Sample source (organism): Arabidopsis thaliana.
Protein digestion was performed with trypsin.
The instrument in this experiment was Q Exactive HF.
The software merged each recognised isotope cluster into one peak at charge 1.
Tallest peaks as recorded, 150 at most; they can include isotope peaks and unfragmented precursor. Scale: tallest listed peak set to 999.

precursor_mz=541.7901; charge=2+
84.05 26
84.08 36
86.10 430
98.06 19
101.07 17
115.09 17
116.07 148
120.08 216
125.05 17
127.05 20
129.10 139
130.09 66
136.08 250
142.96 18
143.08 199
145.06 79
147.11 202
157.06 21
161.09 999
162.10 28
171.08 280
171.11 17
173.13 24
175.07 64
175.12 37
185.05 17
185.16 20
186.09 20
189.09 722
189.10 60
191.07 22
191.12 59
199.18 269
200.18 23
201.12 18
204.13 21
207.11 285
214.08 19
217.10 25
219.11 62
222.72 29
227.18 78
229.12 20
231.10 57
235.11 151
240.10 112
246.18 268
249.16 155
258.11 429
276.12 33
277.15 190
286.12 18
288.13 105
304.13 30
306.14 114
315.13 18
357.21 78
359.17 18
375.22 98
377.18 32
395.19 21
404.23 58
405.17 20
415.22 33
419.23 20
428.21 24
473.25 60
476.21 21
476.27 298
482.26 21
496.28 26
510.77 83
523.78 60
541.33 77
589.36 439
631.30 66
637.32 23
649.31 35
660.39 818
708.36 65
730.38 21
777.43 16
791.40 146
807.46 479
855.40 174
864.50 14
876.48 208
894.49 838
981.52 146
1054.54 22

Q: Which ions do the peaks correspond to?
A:
- y1 +K, 147.11
- y2 +V, 246.18
- y3 +E, 375.22
- y4 +T, 476.27
- y5 +L, 589.36
- y6 +A, 660.39
- y7 +F, 807.46
- y7++, 404.23
- y8 +S, 894.49
- y9 +S, 981.52
- b2 +TS, 189.09
- b3 +S, 276.12
- b7, 708.36
- y1-H2O, 129.10
- y1-NH3, 130.09
- y3-H2O, 357.21
- y8-H2O, 876.48
- y9-H2O++, 482.26
- b2-H2O, 171.08
- b3-H2O, 258.11
- b4-H2O, 405.17
- b5-H2O, 476.21
- a2, 161.09
- SS-H2O internal, 157.06
- SS internal, 175.07
- FA-CO internal, 191.12
- EV-CO internal, 201.12
- SF-CO internal, 207.11
- SF-H2O internal, 217.10
- FA internal, 219.11
- EV internal, 229.12
- TE internal, 231.10
- SF internal, 235.11
- SFA-H2O internal, 288.13
- SFA internal, 306.14
- ALTE internal, 415.22
- SFAL internal, 419.23
- immonium E-H2O, 84.05
- immonium K-NH3, 84.08
- immonium L/I, 86.10
- immonium F, 120.08
- a2 isotope, 162.10

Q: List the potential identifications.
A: TSSFALTEVK 99%